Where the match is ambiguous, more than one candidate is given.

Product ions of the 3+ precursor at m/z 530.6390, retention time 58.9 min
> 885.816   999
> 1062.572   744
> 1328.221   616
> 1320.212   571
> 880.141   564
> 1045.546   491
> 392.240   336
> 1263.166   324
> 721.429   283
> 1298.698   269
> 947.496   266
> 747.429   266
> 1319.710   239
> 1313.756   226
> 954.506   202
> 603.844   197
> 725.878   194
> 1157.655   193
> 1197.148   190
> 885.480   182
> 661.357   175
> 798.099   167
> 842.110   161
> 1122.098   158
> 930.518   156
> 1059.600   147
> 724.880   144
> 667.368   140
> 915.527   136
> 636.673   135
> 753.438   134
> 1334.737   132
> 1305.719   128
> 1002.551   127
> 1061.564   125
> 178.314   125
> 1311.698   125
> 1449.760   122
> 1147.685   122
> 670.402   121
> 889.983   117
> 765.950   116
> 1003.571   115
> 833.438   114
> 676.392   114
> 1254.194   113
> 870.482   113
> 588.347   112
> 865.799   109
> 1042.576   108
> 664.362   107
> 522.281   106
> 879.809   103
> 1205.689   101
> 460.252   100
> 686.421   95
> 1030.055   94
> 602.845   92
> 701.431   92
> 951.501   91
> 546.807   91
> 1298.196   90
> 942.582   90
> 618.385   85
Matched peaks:
392.240	b(7)^2+
721.429	c(12)^2+
1313.756	c(11)
1157.655	c(10)
915.527	c(8)
1147.685	y(9)
1003.571	z(8)
676.392	z(5)
588.347	c(5)
460.252	c(4)
701.431	c(6)
Possible sequences:
- QLNSKLVDLERKF (99%)
Backbone bonds with an ion: 8 of 12
From protein: Cubilin (CUBN, O60494)
Position in protein: 112-124

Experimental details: Material from Homo sapiens was analysed. The proteins underwent chymotrypsin digestion. The experiment used EThcD for fragmentation.